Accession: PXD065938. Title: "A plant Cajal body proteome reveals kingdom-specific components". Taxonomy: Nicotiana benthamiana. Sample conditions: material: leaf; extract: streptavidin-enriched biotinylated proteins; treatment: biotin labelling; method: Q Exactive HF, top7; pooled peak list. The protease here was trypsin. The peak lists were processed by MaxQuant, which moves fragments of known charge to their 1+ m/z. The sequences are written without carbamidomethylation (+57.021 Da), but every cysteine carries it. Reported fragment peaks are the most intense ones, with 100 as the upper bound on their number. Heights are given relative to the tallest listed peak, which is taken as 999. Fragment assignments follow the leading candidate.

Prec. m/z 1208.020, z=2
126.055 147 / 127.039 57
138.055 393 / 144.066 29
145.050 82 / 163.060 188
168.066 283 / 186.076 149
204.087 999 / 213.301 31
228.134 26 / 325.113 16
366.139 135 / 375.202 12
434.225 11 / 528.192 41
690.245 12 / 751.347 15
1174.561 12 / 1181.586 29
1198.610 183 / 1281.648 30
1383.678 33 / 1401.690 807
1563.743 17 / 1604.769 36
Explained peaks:
- y(4), 434.225
- b(2), 228.134
- b(3), 375.202
- HexNAc fragment oxonium, 138.055
- HexNAc fragment oxonium, 144.066
- HexNAc-2H2O oxonium, 168.066
- HexNAc-H2O oxonium, 186.076
- HexNAc oxonium, 204.087
- HexHexNAc oxonium, 366.139
- Hex2HexNAc oxonium, 528.192
- Y0, 1198.610
- Y1, 1401.690
- Y2, 1604.769
Candidate: INFYLN[Glycan:HexNAc2Hex5]GTEK - highly likely, 90%
Mods: an N-glycan of composition HexNAc2Hex5 on N6; Chemical formula: C101H159N15O52; Intensity explained: 82%; Observed mass: 2414.025 Da; Order taken from the database: I1-N2, Y4-N6, G7-K10